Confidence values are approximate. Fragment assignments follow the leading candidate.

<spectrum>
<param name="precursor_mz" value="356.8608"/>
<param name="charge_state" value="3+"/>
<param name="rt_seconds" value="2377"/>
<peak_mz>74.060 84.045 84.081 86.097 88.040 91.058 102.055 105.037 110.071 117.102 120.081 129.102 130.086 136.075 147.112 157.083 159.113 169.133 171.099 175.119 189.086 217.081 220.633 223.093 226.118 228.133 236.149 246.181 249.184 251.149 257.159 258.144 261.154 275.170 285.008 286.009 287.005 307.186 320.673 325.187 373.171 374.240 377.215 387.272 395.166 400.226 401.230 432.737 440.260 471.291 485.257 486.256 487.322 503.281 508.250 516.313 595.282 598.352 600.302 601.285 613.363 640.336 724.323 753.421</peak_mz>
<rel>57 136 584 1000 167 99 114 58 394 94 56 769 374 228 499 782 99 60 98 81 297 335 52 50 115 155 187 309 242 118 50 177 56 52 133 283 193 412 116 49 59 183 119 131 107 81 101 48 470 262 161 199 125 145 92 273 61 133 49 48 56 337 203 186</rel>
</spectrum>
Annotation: y1 +K = 147.112 | y1^2 = 74.060 | y2 +V = 246.181 | y4 +QE = 503.281 | y5 +H = 640.336 | y5^2 = 320.673 | y6 +L = 753.421 | y6^2 = 377.215 | y8^2 +SE = 485.257 | y1-18 = 129.102 | y1-17 = 130.086 | y4-17 = 486.256 | y7-18^2 = 432.737 | a2 = 159.113 | HQE internal = 395.166 | ELHQ internal = 508.250 | imm. E-18 = 84.045 | imm. K-17 = 84.081 | imm. L/I = 86.097 | imm. E = 102.055 | imm. H = 110.071
Likeliest peptide: VSELHQEVK, 99%
PTMs: none
Monoisotopic mass: 1067.5611 Da
Cleavages seen: 6 of 8
Neutral mass: 1067.561 Da

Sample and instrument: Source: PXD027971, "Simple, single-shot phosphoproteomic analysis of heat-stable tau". The study covers Macaca mulatta and Rattus norvegicus. Recorded for this sample: material: dorsolateral prefrontal cortex; time: 19.5 years of age; age group: aged, low tau phosphorylation; extract: heat-stable fraction, total lysate (unenriched). The proteins had been digested by trypsin. The peptides were measured on Q Exactive.